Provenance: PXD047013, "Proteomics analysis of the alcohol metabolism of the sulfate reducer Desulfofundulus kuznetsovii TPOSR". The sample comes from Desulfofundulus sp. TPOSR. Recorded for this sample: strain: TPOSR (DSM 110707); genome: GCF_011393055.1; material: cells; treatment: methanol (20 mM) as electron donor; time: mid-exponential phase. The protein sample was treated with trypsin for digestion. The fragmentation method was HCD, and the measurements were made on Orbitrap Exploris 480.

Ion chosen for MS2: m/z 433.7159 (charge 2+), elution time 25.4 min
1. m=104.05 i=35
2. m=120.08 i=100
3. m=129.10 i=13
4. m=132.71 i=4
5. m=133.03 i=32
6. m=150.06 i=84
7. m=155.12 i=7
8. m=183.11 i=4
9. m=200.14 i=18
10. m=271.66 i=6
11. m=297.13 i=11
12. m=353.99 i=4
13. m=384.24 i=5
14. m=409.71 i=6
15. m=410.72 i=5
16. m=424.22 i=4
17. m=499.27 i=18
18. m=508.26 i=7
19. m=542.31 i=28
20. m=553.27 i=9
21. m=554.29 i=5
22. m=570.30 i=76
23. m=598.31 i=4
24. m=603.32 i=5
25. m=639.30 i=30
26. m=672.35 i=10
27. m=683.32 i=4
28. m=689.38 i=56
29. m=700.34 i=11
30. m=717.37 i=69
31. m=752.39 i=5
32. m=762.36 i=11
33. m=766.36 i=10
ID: NIRDAFM
Match probability: 0.99
Modified residues: none; Calculated mass: 865.4116 Da; Precursor error: +6.5 ppm; Explained intensity: 80%; Backbone bonds with an ion: 6 of 6; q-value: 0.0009; Protein match: Zinc transport system substrate-binding protein (SAMN02745219_02043, A0A1M6HM04); Location: 161-167; Cleavage: one end was not made by the enzyme; Order taken from the database: none
Peak labels: 104.05 (imm(M)), 120.08 (imm(F)), 150.06 (y(1)), 200.14 (a(2)), 297.13 (y(2)), 384.24 (b(3)), 499.27 (b(4)), 542.31 (a(5)), 553.27 (b(5)-NH3), 570.30 (b(5)), 639.30 (y(5)), 689.38 (a(6)), 700.34 (b(6)-NH3), 717.37 (b(6)), 752.39 (y(6))